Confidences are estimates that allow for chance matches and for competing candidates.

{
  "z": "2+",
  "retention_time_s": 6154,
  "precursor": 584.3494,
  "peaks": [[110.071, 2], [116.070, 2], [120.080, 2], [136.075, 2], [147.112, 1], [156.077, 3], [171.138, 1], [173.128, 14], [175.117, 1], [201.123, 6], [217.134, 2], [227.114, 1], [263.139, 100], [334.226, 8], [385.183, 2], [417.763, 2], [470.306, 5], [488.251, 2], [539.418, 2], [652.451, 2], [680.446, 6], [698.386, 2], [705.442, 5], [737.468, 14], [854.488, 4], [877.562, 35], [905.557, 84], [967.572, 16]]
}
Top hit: TVIRPIGPAPF, probability 0.99
Modified residues: none | Molecular formula: C56H90N14O13 | Theoretical neutral mass: 1166.6812 Da | Mass error: +2.6 ppm | Share of listed intensity explained: 90% | Cleavages seen: 7 of 10 | Measured neutral mass: 1166.684 Da
Identified fragments:
- 120.080: Imm-F
- 173.128: a2
- 201.123: b2
- 263.139: y2
- 417.763: b8²⁺
- 470.306: b4
- 488.251: y5
- 652.451: a6
- 680.446: b6
- 698.386: y7
- 737.468: b7
- 854.488: y8
- 877.562: a9
- 905.557: b9
- 967.572: y9

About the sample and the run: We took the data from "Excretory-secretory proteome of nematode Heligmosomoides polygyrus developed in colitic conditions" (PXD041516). Material from Heligmosomoides polygyrus bakeri was analysed. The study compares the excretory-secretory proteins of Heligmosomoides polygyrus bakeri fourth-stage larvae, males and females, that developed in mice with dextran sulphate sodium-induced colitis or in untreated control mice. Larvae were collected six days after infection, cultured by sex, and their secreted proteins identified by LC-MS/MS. Experimental condition: material: excretory-secretory products; time: L4 stage (6 days post infection). Digestion: trypsin. MS instrument: LTQ Orbitrap Elite.